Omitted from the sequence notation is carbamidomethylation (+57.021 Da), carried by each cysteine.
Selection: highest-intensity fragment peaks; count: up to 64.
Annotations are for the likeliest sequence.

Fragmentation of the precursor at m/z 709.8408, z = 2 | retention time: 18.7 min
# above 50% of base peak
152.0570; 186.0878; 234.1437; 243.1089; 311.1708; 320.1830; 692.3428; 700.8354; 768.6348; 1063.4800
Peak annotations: 234.1437 y2+ +SK; 692.3428 y6+; 1063.4800 y9+ +ENQ; 186.0878 b2+ +QG; 243.1089 b3+ +G; 700.8354 precursor-H2O++
Match: QGGIENQSLEESK, 90%
Mods: none
Calculated monoisotopic mass: 1417.6685 Da
Precursor mass error: -1.0 ppm
Matched intensity: 65%
Observed mass: 1417.667 Da
Order not shown by the fragments: Q1-G2, E5-Q7, S8-E11, S12-K13

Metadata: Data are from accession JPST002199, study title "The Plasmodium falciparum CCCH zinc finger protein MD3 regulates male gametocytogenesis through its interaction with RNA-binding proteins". Conditions of this sample: organism: Plasmodium falciparum. Protein digestion was performed with trypsin. Fragmentation technique: HCD.